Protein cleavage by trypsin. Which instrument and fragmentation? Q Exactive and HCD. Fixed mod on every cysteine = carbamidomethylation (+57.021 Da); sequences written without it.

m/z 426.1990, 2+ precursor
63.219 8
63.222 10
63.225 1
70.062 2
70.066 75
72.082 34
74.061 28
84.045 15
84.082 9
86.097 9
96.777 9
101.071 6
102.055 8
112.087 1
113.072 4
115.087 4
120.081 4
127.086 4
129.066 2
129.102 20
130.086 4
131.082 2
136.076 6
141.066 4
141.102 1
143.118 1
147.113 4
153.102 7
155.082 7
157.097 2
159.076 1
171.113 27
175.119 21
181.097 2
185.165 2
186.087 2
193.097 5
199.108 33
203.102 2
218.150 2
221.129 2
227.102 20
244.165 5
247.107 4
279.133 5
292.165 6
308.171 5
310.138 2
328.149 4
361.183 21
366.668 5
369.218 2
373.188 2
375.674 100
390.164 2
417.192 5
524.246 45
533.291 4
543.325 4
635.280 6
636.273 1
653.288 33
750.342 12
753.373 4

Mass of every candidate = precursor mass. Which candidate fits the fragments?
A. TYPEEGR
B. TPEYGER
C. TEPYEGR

TPEYGER, option B. Matching the b and y ions to the spectrum gives 4 for A, 8 for B and 6 for C.

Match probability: 99%
What each peak is: 70.066 imm. P, 74.061 a1, 84.045 imm. E-H2O, 102.055 imm. E, 112.087 imm. R-NH3, 136.076 imm. Y, 171.113 a2, 175.119 y1, 181.097 b2-H2O, 199.108 b2, 227.102 PE internal, 310.138 b3-H2O, 328.149 b3, 361.183 y3, 366.668 y6-H2O++, 375.674 y6++, 390.164 PEY internal, 417.192 precursor-H2O++, 524.246 y4, 635.280 y5-H2O, 653.288 y5, 750.342 y6